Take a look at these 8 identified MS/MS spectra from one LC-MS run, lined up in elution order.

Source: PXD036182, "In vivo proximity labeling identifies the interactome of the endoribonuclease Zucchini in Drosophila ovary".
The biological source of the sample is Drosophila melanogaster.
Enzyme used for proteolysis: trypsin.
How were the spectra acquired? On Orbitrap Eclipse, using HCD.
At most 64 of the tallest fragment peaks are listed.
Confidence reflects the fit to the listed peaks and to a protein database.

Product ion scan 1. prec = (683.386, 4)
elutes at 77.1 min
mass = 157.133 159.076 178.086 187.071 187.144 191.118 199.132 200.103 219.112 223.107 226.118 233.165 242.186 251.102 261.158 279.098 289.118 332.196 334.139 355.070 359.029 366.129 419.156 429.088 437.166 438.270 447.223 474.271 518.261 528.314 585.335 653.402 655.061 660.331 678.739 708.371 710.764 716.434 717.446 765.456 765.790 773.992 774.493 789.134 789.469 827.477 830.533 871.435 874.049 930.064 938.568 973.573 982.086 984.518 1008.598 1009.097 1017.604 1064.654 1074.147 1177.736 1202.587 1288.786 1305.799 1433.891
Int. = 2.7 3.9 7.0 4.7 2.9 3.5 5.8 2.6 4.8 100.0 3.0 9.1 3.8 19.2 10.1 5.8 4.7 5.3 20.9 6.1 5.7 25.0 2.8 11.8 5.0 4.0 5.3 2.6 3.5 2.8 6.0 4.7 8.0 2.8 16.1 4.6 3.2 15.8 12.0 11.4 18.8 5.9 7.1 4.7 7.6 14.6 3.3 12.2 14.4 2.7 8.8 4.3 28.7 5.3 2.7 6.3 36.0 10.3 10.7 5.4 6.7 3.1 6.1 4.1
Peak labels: 159.076 = internal AS, 187.071 = internal DA, 191.118 = internal AF-CO, 219.112 = internal AF, 223.107 = a2, 242.186 = internal IK, 251.102 = b2, 261.158 = y2, 279.098 = internal YD, 332.196 = internal AFL, 334.139 = internal DAF, 366.129 = b3, 419.156 = b4-H2O, 437.166 = b4, 447.223 = internal DAFL, 528.314 = y5, 585.335 = y6, 653.402 = y12++, 655.061 = y18+++, 678.739 = y19+++, 716.434 = y20+++, 717.446 = y13++, 765.456 = y21+++, 765.790 = y21+++ 13C, 773.992 = y14++, 774.493 = y14++ 13C, 789.134 = y22+++, 789.469 = y22+++ 13C, 827.477 = y23+++, 830.533 = y15++, 874.049 = y16++, 930.064 = y17-NH3++, 938.568 = y17++, 973.573 = y18-NH3++, 982.086 = y18++, 1008.598 = y19-H2O++, 1009.097 = y19-NH3++, 1017.604 = y19++, 1064.654 = y10, 1074.147 = y20++, 1177.736 = y11, 1305.799 = y12, 1433.891 = y13
Assignment: SYDAFLASESLIKQIPRLLGPGLNK
Est. probability: 99%
Order not shown by the fragments: S1-Y2, P16-L19, P21-L23, N24-K25

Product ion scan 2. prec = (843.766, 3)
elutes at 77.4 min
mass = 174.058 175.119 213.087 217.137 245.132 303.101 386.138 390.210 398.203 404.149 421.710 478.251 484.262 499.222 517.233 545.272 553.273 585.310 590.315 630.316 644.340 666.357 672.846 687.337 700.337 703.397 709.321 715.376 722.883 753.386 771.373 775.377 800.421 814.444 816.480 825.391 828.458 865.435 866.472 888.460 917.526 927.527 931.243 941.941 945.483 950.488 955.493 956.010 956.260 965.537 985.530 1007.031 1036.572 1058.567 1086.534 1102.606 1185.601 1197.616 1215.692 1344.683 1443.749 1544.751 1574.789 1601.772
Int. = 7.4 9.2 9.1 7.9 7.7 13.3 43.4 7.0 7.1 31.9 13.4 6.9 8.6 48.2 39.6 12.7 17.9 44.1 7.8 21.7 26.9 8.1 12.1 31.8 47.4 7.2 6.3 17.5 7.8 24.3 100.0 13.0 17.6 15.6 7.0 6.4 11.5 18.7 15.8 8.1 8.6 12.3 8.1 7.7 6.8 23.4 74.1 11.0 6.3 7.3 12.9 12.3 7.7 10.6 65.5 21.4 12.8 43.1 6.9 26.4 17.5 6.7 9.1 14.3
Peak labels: 174.058 = b1, 175.119 = y1, 213.087 = internal PD, 217.137 = internal ML-CO, 245.132 = internal ML, 303.101 = b2, 386.138 = b3-H2O, 398.203 = internal KGPD, 404.149 = b3, 421.710 = y8++, 478.251 = y9++, 484.262 = y4, 499.222 = b4-H2O, 517.233 = b4, 585.310 = y5, 630.316 = b5, 672.846 = b12++, 687.337 = b6, 700.337 = y6, 771.373 = y7, 800.421 = b7, 825.391 = y8-NH3, 865.435 = y16++, 950.488 = y18++, 955.493 = y9, 985.530 = b9, 1007.031 = y19++, 1086.534 = y10, 1185.601 = y11, 1197.616 = b11, 1344.683 = b12, 1443.749 = b13, 1544.751 = y14, 1574.789 = b14, 1601.772 = y15
Assignment: (ac)-METLLGIKGPDFVMLAADTTHAR
Est. probability: 99%
Order not shown by the fragments: P10-D11, T20-A22
Further peaks fit a co-eluting peptide: YAM(ox)LDVLNTGAM(ox)IGQTLIDLTNK (3+), giving 590.315 = y5, 703.397 = y6, 709.321 = b6, 816.480 = y7, 917.526 = y8, 1102.606 = y10, 1215.692 = y11

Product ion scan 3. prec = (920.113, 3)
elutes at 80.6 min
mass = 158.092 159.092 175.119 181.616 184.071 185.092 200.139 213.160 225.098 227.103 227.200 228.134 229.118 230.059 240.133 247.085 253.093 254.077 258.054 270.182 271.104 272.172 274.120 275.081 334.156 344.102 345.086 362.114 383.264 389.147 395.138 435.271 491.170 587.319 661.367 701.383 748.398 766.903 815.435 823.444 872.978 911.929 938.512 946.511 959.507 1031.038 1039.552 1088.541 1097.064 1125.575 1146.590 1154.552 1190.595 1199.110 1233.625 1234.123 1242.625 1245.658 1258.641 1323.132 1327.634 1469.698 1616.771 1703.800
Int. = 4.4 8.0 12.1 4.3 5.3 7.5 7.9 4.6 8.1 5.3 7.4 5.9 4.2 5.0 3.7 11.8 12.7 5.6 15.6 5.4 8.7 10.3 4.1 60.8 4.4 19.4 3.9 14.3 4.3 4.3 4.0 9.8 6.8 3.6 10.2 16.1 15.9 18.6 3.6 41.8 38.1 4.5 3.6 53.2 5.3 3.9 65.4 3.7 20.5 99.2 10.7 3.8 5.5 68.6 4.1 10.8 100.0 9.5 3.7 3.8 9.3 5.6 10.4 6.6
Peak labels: 158.092 = y1-NH3, 159.092 = immonium W, 175.119 = y1, 185.092 = internal SP, 200.139 = internal NI-CO, 213.160 = internal VL, 227.103 = internal PE, 228.134 = internal NI, 247.085 = a2, 258.054 = b2-NH3, 275.081 = b2, 334.156 = internal WF, 344.102 = b3-H2O, 345.086 = b3-NH3, 362.114 = b3, 395.138 = internal C(cam)SF, 435.271 = y3, 491.170 = b4-H2O, 661.367 = y5, 701.383 = y12++, 748.398 = y6, 766.903 = y13++, 823.444 = y14++, 872.978 = y15++, 946.511 = y16++, 1031.038 = y17-NH3++, 1039.552 = y17++, 1097.064 = y18++, 1125.575 = y19++, 1146.590 = y10, 1190.595 = y20-NH3++, 1199.110 = y20++, 1233.625 = y21-H2O++, 1234.123 = y21-NH3++, 1242.625 = y21++, 1245.658 = y11
Assignment: NC(cam)SFGDWFVLMRVGNNISPELFR
Est. probability: 99%
Order not shown by the fragments: N1-C2, G14-I17, P19-E20, L21-F22

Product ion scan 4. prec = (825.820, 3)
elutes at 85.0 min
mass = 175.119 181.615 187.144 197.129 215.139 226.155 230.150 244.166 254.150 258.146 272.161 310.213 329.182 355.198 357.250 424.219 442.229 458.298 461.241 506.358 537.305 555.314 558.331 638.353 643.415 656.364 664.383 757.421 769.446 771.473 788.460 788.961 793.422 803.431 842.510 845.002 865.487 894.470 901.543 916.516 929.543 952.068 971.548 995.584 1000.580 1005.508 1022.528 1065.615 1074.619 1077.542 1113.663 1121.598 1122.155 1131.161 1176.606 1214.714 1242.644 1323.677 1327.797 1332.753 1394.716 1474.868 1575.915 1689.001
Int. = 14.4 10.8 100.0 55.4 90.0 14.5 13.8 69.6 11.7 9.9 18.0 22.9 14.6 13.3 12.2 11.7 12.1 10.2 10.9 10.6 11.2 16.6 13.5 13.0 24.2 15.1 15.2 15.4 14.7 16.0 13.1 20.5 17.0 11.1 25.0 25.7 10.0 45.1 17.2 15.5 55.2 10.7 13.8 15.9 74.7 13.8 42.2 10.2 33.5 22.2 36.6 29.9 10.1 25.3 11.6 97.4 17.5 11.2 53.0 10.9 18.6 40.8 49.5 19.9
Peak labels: 187.144 = a2, 197.129 = b2-H2O, 215.139 = b2, 226.155 = y2-H2O, 230.150 = internal KT, 244.166 = y2, 254.150 = internal TLG-H2O, 272.161 = internal TLG, 310.213 = b3-H2O, 357.250 = y3, 458.298 = y4, 555.314 = b6-H2O, 643.415 = y6, 656.364 = b7-H2O, 769.446 = b8-H2O, 771.473 = y7, 788.460 = y15++, 788.961 = y15++ 13C, 842.510 = y8, 845.002 = y16++, 901.543 = y17++, 929.543 = y9, 952.068 = y18++, 995.584 = y19++, 1000.580 = y10, 1065.615 = y21-H2O++, 1074.619 = y21++, 1113.663 = y11, 1122.155 = y22-H2O++, 1131.161 = y22++, 1214.714 = y12, 1327.797 = y13, 1474.868 = y14, 1575.915 = y15, 1689.001 = y16
Assignment: ITLGTSTLLTFITLASAQGKTLPK
Est. probability: 99%
Order not shown by the fragments: I1-T2, G4-T5, G19-K20, P23-K24

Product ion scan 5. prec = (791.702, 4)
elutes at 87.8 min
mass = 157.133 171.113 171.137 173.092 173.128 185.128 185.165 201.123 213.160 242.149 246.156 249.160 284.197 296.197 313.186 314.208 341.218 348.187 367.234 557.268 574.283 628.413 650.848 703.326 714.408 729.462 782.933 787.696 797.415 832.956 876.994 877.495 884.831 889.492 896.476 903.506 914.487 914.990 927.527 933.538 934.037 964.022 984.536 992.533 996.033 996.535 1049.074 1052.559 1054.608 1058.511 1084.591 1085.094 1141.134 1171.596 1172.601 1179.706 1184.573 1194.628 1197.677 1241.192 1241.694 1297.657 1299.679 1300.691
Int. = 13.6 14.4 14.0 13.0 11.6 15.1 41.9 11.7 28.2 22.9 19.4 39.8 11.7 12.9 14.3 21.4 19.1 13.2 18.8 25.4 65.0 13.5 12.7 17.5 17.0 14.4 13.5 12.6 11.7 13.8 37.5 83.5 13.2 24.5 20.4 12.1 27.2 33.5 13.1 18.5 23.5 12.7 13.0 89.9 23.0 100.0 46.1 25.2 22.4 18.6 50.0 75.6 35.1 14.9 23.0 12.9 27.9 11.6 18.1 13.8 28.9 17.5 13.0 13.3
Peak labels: 185.165 = a2, 213.160 = b2, 242.149 = internal ALG, 246.156 = y2, 296.197 = b3-H2O, 314.208 = b3, 341.218 = internal ALGV, 367.234 = b4-H2O, 832.956 = y16++, 903.506 = y27+++, 914.487 = y17++, 914.990 = y17++ 13C, 964.022 = y18++, 992.533 = y19++, 1049.074 = y20++, 1084.591 = y21++, 1085.094 = y21++ 13C, 1141.134 = y22++, 1197.677 = y23++, 1241.192 = y24++, 1241.694 = y24++ 13C
Assignment: VLTAAGGLSLLALGVYTAKGATGVVSRYVEAR
Est. probability: 90%
Order not shown by the fragments: V1-L2, G6-L8, T17-E30, A31-R32
Further peaks fit a co-eluting peptide: ALQLDQQC(cam)VGALIGLAVLKLNQLEPESNK (4+), giving 185.128 = b2, 313.186 = b3, 348.187 = y3, 574.283 = y5, 703.326 = y6, 797.415 = b7, 1058.511 = y9, 1171.596 = y10, 1184.573 = b11, 1297.657 = b12, 1299.679 = y11

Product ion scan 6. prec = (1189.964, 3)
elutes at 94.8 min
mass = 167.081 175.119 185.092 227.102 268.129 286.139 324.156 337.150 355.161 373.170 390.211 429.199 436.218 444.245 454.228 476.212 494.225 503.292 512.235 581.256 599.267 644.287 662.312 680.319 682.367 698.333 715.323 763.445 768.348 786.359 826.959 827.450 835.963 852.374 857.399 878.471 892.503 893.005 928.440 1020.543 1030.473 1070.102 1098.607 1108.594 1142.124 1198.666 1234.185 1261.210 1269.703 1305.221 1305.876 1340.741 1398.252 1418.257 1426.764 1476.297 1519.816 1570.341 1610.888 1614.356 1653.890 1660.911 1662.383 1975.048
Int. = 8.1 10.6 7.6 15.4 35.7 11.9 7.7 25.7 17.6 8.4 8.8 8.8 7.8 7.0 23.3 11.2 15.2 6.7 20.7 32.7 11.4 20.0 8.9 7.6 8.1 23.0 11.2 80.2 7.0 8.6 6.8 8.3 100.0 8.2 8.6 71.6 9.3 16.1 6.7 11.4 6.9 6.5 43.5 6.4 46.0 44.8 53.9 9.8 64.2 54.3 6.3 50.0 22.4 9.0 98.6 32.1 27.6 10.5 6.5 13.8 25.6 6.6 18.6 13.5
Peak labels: 167.081 = internal PS-H2O, 175.119 = y1, 185.092 = internal PS, 227.102 = b2-H2O, 268.129 = internal TPS-H2O, 286.139 = internal TPS, 324.156 = b3-H2O, 373.170 = internal PSTS, 390.211 = y4, 429.199 = b4, 503.292 = y5, 512.235 = b5-H2O, 599.267 = b6-H2O, 682.367 = y12++, 698.333 = b7-H2O, 763.445 = y7, 826.959 = y15-H2O++, 827.450 = y15-NH3++, 835.963 = y15++, 878.471 = y8, 892.503 = y16++, 893.005 = y16++ 13C, 1030.473 = b11, 1070.102 = y19++, 1098.607 = y20++, 1108.594 = y33+++, 1142.124 = y21++, 1198.666 = y22++, 1234.185 = y23++, 1269.703 = y24++, 1305.221 = y25++, 1340.741 = y26++, 1398.252 = y27++, 1418.257 = y28-NH3++, 1426.764 = y28++, 1476.297 = y29++, 1519.816 = y30++, 1570.341 = y31++, 1653.890 = y15-NH3, 1662.383 = y33++
Assignment: (ac)-TTPSTSVGDAAAALSGNLQLPPLRTLDDFILGSAR
Est. probability: 99%
Order not shown by the fragments: T1-T2, P3-S4, N17-Q19, P21-L23, R24-D27, F29-I30, G32-A34

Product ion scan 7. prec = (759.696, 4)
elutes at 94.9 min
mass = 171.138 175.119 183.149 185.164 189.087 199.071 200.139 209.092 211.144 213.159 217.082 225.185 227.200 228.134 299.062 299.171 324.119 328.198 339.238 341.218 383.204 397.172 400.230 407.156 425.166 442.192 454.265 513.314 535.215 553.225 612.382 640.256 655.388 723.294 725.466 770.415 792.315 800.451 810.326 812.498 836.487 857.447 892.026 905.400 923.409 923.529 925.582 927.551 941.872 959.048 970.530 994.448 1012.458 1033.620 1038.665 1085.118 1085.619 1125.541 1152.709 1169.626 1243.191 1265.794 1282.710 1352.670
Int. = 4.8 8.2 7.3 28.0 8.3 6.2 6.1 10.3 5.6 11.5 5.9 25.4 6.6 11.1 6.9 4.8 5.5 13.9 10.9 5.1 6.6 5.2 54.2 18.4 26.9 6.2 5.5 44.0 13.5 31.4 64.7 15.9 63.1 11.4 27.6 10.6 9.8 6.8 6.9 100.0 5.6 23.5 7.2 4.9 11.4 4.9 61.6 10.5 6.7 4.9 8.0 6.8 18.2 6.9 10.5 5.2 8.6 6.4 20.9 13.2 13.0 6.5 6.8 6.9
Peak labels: 175.119 = y1, 185.164 = a2, 213.159 = b2, 328.198 = y6++, 339.238 = internal PLK, 655.388 = y6, 770.415 = y7, 857.447 = y8, 923.529 = y18++, 941.872 = y28+++, 959.048 = y19++, 970.530 = y9, 1033.620 = b21++, 1169.626 = y12, 1243.191 = y25++, 1282.710 = y13
Assignment: LVPLKPTGELAASILLHLGAALSDPNAVVR
Est. probability: 90%
Order not shown by the fragments: L1-V2, P3-K5, P6-A11, S13-H17, G19-A21, P25-V29

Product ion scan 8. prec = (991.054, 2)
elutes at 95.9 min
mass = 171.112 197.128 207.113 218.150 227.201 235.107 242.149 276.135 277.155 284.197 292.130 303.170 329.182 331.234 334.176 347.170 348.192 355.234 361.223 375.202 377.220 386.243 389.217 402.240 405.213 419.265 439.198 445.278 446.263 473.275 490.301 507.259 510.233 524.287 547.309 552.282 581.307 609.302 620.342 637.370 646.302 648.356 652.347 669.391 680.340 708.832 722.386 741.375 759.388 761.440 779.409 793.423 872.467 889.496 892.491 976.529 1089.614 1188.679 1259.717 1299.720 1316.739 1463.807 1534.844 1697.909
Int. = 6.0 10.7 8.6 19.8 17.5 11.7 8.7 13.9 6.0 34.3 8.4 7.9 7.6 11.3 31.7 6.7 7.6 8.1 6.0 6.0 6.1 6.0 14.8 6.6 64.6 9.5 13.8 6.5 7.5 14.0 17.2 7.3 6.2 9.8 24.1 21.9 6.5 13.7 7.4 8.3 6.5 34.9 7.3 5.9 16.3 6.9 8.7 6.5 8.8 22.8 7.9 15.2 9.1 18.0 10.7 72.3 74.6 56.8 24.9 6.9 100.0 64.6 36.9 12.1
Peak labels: 171.112 = b2, 207.113 = internal YA-CO, 218.150 = y2, 235.107 = internal YA, 242.149 = internal QL, 276.135 = internal AFG, 277.155 = internal IY, 284.197 = b3, 329.182 = internal LSQ, 331.234 = y3, 334.176 = internal GIY, 347.170 = internal AFGA, 348.192 = internal IYA, 375.202 = internal FGAV, 405.213 = internal GIYA, 439.198 = internal YAFG, 446.263 = y4, 547.309 = y5, 648.356 = y6, 722.386 = b7, 761.440 = y7, 793.423 = b8, 872.467 = y8-NH3, 889.496 = y8, 892.491 = b9, 976.529 = y9, 1089.614 = y10, 1188.679 = y11, 1259.717 = y12, 1299.720 = y13-NH3, 1316.739 = y13, 1463.807 = y14, 1534.844 = y15, 1697.909 = y16
Assignment: IGIYAFGAVLSQLTTDIAK
Est. probability: 99%
Order not shown by the fragments: I1-G2, A18-K19